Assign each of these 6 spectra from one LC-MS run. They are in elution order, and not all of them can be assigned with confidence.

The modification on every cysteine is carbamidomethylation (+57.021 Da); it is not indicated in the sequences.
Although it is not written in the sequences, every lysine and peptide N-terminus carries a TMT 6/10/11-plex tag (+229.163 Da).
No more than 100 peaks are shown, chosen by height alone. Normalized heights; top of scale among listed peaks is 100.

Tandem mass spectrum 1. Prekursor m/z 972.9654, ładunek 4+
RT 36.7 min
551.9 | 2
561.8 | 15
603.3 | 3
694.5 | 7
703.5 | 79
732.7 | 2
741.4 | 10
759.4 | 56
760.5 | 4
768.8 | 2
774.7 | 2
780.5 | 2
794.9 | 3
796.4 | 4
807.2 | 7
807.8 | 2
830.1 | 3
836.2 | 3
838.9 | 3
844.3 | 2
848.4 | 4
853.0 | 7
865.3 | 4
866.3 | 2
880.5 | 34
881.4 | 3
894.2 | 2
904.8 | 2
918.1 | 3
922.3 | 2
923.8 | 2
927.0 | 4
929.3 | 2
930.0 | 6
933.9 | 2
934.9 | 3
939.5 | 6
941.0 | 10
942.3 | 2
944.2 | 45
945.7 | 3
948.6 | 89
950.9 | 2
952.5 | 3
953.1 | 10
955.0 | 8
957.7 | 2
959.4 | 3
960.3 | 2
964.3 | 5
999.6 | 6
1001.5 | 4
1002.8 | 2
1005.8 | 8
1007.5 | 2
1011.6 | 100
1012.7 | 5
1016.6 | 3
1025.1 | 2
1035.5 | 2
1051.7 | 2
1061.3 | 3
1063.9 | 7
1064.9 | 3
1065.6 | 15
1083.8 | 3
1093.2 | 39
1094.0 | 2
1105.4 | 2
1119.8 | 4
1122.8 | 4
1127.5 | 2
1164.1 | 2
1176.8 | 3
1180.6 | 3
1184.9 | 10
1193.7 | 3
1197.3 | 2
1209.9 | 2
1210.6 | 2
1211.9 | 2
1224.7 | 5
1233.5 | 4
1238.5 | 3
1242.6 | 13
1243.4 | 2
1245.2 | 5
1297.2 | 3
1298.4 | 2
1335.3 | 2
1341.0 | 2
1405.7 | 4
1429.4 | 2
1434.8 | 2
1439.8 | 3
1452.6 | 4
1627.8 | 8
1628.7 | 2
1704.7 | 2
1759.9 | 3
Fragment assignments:
1035.5 → y8+
561.8 → y9++ +S
1405.7 → y12+ +PAD
703.5 → y12++
1759.9 → y16+
880.5 → y16++
1093.2 → y21++
1297.2 → y25++
1011.6 → y30+++
603.3 → b5+
1704.7 → b16+
1065.6 → b21++
1184.9 → b24++ +PAA
1242.6 → b25++ +D
941.0 → y28-H2O+++
1005.8 → y30-H2O+++
759.4 → b7-H3PO4+
1452.6 → b14-H2O+
1193.7 → b25-H3PO4++
1335.3 → b28-H3PO4++
948.6 → precursor-H3PO4++++
760.5 → b7-H3PO4+ isotope
Likeliest peptide: AGSSASS[+79.9663]PPSASSSPHPSAAVPAADPADSASGSSNKR
Match confidence: 0.50
Runners-up: AGSSAS[+79.9663]SPPSASSSPHPSAAVPAADPADSASGSSNKR (confidence 0.20); AGSSASSPPSASSS[+79.9663]PHPSAAVPAADPADSASGSSNKR (confidence 0.10)

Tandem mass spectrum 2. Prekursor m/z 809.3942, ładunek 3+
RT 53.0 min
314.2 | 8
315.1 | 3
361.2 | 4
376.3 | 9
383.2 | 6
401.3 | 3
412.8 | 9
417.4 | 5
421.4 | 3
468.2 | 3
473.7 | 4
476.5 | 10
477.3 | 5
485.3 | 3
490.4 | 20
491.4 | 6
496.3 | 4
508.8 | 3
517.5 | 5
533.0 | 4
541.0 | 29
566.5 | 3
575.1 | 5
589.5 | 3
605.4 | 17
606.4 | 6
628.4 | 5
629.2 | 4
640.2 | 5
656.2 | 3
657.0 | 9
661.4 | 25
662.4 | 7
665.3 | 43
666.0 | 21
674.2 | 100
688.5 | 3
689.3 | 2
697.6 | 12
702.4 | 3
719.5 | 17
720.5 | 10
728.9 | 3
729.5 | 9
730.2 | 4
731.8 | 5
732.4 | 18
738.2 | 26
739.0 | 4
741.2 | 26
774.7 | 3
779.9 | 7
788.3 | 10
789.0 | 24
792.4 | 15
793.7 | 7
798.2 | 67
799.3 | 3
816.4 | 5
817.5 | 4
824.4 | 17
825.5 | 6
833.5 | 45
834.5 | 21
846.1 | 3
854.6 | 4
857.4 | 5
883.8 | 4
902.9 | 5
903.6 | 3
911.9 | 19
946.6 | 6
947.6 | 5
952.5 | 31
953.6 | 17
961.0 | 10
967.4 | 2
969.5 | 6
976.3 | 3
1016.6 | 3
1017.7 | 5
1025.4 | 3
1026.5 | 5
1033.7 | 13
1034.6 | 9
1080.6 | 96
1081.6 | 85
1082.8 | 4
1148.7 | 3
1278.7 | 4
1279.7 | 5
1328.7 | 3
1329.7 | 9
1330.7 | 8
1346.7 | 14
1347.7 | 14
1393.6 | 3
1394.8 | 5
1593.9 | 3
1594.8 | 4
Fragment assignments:
376.3 → y1+ +K
490.4 → y2+ +N
605.4 → y3+ +D
719.5 → y4+ +N
833.5 → y5+ +N
946.6 → y6+ +L
1148.7 → y8+ +DS
575.1 → y8++
1346.7 → y10+ +PT
674.2 → y10++
738.2 → y11++ +Q
361.2 → b1+ +M
661.4 → b4+ +N[+0.9840]GQ
824.4 → b5+ +Y
412.8 → b5++
952.5 → b6+ +Q
1080.6 → b7+ +Q
541.0 → b7++
589.5 → b8++ +P
1278.7 → b9+ +T
1393.6 → b10+ +D
697.6 → b10++
741.2 → b11++ +S
1593.9 → b12+ +L
854.6 → b13++ +N
816.4 → y5-NH3+
1016.6 → y7-NH3+
1328.7 → y10-H2O+
1329.7 → y10-NH3+
1033.7 → y16++ or y7+
491.4 → y2+ isotope
606.4 → y3+ isotope
662.4 → b4+ isotope
720.5 → y4+ isotope
825.5 → b5+ isotope
834.5 → y5+ isotope
953.6 → b6+ isotope
1330.7 → y10-NH3+ isotope
1347.7 → y10+ isotope
1594.8 → b12+ isotope
Likeliest peptide: MN[+0.9840]GQYQQPTDSLNNDNK
Match confidence: 0.95

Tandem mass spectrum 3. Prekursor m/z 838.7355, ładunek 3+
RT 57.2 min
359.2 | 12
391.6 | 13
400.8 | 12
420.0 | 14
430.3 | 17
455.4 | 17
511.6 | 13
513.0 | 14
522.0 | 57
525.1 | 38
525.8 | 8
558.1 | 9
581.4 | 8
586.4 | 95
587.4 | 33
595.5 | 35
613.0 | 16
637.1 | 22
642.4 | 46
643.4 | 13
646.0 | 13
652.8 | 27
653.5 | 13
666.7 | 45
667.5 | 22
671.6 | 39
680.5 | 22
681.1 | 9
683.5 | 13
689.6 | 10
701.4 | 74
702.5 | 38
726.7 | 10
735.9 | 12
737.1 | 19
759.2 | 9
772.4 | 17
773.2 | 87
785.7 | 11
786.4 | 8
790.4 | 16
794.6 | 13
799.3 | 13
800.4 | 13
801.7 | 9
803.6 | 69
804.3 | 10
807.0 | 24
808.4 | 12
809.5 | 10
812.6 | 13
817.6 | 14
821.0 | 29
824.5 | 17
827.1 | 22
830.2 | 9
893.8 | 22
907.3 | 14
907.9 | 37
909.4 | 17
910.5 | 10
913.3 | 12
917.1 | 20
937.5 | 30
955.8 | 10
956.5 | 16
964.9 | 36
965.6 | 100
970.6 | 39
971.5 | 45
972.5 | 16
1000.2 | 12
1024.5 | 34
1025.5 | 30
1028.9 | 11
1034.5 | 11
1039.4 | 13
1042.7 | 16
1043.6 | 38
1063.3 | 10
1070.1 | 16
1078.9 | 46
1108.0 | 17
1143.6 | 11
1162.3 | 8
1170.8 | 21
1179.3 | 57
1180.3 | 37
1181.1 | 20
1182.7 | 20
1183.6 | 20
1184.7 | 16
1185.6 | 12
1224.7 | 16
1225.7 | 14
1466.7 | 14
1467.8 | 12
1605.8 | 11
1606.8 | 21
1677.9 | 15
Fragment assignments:
359.2 → y3+ +PSR
430.3 → y4+ +A
586.4 → y6+ +GV
701.4 → y7+ +N[+0.9840]
909.4 → y9+ +AH
455.4 → y9++
1024.5 → y10+ +D
513.0 → y10++
1224.7 → y12+ +SI
613.0 → y12++
801.7 → y15++ +EFT
1063.3 → y20++
642.4 → b3+ +CHD
800.4 → b5+ +GT
400.8 → b5++
913.3 → b6+ +I
1042.7 → b7+ +E
522.0 → b7++
595.5 → b8++ +F
646.0 → b9++ +T
689.6 → b10++ +S
1605.8 → b12+ +ID
803.6 → b12++
907.3 → b14++ +AH
964.9 → b15++ +N[+0.9840]
1078.9 → b18++ +GVA
1170.8 → b20++ +PS
683.5 → y7-H2O+
680.5 → b10-H2O++
794.6 → b12-H2O++
737.1 → y14++ or b11-H2O++
587.4 → y6+ isotope
643.4 → b3+ isotope
702.5 → y7+ isotope
910.5 → y9+ isotope
1225.7 → y12+ isotope
Likeliest peptide: CHDGTIEFTSIDAHN[+0.9840]GVAPSR
Match confidence: 0.99

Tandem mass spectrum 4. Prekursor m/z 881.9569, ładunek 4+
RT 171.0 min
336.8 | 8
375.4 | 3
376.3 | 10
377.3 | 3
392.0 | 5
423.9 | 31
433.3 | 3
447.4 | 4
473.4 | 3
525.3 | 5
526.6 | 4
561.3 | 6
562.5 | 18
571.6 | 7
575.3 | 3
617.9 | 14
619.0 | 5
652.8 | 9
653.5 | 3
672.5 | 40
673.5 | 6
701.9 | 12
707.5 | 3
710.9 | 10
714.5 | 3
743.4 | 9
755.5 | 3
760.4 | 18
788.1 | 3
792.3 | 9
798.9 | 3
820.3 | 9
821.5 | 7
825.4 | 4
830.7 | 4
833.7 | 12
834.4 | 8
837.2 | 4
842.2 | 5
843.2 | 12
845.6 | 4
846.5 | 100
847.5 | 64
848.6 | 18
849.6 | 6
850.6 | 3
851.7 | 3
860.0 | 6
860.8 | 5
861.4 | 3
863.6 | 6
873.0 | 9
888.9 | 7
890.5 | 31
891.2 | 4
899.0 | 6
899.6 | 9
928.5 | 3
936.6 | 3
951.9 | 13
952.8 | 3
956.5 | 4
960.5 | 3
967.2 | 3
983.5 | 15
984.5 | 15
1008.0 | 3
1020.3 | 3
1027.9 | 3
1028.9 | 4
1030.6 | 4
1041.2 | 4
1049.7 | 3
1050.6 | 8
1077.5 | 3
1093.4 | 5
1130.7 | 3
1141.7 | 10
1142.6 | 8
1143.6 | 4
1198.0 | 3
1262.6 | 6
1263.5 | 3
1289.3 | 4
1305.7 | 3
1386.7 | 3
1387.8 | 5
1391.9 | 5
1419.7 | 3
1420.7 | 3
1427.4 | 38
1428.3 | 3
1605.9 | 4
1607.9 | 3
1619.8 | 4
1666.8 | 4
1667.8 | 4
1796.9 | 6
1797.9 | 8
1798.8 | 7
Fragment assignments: -
Likeliest peptide: none found

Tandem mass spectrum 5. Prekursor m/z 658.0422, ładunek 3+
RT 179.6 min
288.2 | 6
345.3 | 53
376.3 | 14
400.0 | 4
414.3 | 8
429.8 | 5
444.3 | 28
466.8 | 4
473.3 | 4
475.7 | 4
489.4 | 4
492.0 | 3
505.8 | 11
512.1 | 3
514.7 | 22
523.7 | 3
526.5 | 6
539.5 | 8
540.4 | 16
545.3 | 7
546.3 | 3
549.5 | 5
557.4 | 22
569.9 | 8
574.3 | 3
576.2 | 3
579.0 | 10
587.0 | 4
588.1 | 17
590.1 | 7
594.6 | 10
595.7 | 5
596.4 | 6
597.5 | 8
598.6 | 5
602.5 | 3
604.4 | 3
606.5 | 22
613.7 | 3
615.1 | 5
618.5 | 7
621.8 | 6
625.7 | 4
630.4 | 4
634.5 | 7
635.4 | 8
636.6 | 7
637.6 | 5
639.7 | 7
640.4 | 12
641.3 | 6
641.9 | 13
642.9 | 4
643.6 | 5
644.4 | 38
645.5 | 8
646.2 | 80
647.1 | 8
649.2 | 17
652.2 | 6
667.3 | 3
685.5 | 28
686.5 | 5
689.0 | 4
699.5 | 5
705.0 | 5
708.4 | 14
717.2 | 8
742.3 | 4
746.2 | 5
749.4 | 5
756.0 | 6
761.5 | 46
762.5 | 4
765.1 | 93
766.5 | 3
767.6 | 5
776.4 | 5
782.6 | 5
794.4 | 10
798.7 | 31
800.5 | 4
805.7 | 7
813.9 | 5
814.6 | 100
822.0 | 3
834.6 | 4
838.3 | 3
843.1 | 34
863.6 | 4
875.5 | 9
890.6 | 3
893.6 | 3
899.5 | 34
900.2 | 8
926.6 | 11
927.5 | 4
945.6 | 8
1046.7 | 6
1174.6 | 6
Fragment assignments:
288.2 → y2+ +IR
345.3 → y3+ +G
444.3 → y4+ +V
557.4 → y5+ +L
685.5 → y6+ +Q
798.7 → y7+ +L
926.6 → y8+ +Q
514.7 → y9++ +T
606.5 → y11++ +PS
545.3 → b3+ +MAL
761.5 → b5+ +TD
945.6 → b7+ +PS
1046.7 → b8+ +T
1174.6 → b9+ +Q
588.1 → b9++
644.4 → b10++ +L
708.4 → b11++ +Q
765.1 → b12++ +L
814.6 → b13++ +V
843.1 → b14++ +G
899.5 → b15++ +I
540.4 → y5-NH3+
597.5 → y11-H2O++
414.3 → b2-H2O+
579.0 → b9-H2O++
546.3 → b3+ isotope
686.5 → y6+ isotope
762.5 → b5+ isotope
Likeliest peptide: MALTDPSTQLQLVGIR
Match confidence: 0.99

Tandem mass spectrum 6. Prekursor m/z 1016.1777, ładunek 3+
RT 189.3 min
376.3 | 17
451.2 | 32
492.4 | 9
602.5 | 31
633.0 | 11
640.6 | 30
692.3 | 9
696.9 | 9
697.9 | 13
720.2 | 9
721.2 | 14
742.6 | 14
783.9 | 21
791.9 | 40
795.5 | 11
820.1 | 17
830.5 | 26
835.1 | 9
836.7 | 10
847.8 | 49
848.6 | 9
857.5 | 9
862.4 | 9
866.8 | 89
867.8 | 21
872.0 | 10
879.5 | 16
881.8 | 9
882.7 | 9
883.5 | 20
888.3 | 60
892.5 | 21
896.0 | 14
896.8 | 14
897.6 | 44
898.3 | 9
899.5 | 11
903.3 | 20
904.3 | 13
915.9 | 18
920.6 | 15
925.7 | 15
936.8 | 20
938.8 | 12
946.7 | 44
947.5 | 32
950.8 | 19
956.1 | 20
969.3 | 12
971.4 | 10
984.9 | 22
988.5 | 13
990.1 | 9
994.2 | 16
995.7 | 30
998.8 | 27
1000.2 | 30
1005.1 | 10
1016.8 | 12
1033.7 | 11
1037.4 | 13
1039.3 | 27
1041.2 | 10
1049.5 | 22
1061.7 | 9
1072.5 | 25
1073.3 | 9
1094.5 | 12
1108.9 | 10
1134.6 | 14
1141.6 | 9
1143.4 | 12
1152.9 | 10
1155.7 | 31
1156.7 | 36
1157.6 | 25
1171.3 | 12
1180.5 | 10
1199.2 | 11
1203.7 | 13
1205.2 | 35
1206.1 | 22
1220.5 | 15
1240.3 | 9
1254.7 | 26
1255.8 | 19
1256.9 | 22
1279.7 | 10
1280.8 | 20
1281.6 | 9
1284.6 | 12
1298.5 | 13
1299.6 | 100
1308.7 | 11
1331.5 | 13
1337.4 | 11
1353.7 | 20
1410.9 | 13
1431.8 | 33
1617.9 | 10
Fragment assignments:
376.3 → y1+ +K
995.7 → y6+
1155.7 → y7+ +C
1254.7 → y8+ +V
1353.7 → y9+ +V
1410.9 → y10+ +G
791.9 → y12++ +DG
1049.5 → b8+
1180.5 → b9+ +M
1279.7 → b10+ +V
640.6 → b10++
1255.8 → y8+ isotope
Likeliest peptide: NFIMEGGAMVLADGGVVCIDEFDK selected as M+1
Match confidence: 0.90

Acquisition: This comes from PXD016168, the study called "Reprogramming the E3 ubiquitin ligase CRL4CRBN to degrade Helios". The sample derives from Homo sapiens. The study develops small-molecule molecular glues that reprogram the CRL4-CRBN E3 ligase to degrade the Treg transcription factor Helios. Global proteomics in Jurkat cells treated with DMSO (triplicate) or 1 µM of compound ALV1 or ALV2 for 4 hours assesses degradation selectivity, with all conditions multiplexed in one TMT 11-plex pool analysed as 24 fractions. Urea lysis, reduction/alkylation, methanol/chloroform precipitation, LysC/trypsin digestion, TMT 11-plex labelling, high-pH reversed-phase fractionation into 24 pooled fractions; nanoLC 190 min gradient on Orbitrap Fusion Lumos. Recorded for this sample: run type: fraction series; strain: Jurkat; material: cells; health: T-cell acute lymphoblastic leukemia cell line; time: 4 hours; tmt channels: vehicle (DMSO) x3, ALV1 1 µM, ALV2 1 µM; fraction: 12. Protein digestion was performed with trypsin. Measured on Orbitrap Fusion Lumos (CID). Expect fragment mass errors of up to 0.5 m/z.